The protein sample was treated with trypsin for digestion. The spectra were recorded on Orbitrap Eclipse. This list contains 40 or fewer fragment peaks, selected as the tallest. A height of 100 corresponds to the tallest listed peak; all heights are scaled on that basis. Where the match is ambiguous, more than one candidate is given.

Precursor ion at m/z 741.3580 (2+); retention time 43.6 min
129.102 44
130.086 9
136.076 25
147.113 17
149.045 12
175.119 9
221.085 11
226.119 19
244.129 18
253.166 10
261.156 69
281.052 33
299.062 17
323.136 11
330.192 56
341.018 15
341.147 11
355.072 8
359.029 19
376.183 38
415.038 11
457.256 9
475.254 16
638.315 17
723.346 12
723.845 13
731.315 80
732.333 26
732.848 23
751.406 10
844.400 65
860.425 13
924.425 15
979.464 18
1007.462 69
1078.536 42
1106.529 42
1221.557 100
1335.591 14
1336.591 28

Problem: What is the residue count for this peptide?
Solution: The peptide is 12 residues long.

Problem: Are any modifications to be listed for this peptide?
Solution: Yes. Modification entry: carbamidomethylation on C5.

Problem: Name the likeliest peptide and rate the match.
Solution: LRGEC[Carbamidomethyl]DIYVDNK (0.99)

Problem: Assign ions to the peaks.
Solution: 129.102 y1-H2O | 130.086 y1-NH3 | 136.076 Y immonium | 147.113 y1 | 244.129 y2-NH3 | 253.166 b2-NH3 | 261.156 y2 | 376.183 y3 | 475.254 y4 | 638.315 y5 | 731.315 b6 | 732.848 precursor-NH3^2+ | 751.406 y6 | 844.400 b7 | 979.464 a8 | 1007.462 b8 | 1078.536 a9 | 1106.529 b9 | 1221.557 b10 | 1335.591 b11

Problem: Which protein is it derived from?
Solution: Uncharacterized protein Rv2927c (Rv2927c, P9WL15), residues 200 to 211.

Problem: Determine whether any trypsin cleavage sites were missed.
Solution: 1, located after R2.